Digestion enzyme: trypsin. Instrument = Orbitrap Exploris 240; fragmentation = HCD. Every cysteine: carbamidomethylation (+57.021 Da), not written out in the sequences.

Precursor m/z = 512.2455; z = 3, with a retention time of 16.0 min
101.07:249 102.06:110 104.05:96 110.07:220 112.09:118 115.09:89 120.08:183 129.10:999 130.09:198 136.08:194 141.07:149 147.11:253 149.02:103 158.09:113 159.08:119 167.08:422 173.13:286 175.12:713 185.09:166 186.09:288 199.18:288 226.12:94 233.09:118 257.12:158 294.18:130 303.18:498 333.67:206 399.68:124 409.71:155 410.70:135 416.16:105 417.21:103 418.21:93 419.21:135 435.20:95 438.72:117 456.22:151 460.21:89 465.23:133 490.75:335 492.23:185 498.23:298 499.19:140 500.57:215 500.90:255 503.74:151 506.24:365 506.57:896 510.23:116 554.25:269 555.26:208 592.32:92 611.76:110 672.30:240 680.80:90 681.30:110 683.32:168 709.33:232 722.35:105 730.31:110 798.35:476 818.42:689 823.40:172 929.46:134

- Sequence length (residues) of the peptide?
  It has 11 residues.

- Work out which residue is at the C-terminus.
  Arginine, symbol R.

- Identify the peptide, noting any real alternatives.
  RRDYYDRGYDR [very likely]

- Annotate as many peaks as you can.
  * 112.09 = imm R-NH3
* 136.08 = imm Y
* 158.09 = y1-NH3
* 175.12 = y1
* 333.67 = y5^2+
* 435.20 = b6^2+
* 460.21 = y10^3+
* 506.24 = precursor-H2O^3+
* 506.57 = precursor-NH3^3+
* 510.23 = y4
* 554.25 = y8^2+
* 611.76 = y9^2+
* 680.80 = b10^2+
* 681.30 = b10^2+ M+1